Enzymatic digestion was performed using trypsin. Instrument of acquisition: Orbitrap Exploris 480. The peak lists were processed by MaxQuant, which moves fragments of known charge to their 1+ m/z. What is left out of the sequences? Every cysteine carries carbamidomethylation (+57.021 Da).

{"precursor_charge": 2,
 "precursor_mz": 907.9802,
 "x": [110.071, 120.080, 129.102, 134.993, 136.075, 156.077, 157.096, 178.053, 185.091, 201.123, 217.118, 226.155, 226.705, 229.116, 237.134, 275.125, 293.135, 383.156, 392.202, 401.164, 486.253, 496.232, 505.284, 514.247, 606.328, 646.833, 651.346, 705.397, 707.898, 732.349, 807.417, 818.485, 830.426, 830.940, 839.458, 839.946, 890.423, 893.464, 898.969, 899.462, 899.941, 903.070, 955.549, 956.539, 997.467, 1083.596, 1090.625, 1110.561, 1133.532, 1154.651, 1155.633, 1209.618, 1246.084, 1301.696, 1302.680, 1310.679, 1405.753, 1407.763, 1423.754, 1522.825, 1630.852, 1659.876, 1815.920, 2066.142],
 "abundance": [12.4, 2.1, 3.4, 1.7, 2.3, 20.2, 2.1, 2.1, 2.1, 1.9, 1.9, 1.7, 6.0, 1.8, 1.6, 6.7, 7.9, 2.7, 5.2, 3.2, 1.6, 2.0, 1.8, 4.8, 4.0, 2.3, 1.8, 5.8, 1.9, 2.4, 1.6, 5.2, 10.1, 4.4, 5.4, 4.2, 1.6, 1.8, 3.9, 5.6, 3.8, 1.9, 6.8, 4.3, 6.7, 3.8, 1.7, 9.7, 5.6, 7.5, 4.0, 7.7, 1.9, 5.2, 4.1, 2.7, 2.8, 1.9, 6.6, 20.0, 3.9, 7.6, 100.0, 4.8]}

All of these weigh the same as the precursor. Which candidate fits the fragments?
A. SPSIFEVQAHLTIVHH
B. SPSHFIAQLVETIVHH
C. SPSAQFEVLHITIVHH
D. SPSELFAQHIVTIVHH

SPSELFAQHIVTIVHH, choice D.

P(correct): 99%
Fragment assignments: {"110.07": "H immonium", "120.08": "F immonium", "156.08": "y1+", "157.10": "a2+", "185.09": "b2+", "201.12": "internal VT", "237.13": "internal VH", "275.13": "y2-H2O+", "293.14": "y2+", "383.16": "b4-H2O+", "392.20": "y3+", "401.16": "b4+", "486.25": "a5+", "496.23": "b5-H2O+", "505.28": "y4+", "514.25": "b5+", "606.33": "y5+", "646.83": "b12-H2O++", "651.35": "y11++", "705.40": "y6+", "707.90": "y12++", "732.35": "b7+", "807.42": "y14-NH3++", "818.49": "y7+", "830.43": "b15++", "898.97": "precursor-H2O++", "899.46": "precursor-NH3++", "955.55": "y8+", "997.47": "b9+", "1083.60": "y9+", "1110.56": "b10+", "1154.65": "y10+", "1209.62": "b11+", "1301.70": "y11+", "1310.68": "b12+", "1405.75": "b13-H2O+", "1423.75": "b13+", "1522.83": "b14+", "1630.85": "y14+", "1659.88": "b15+"}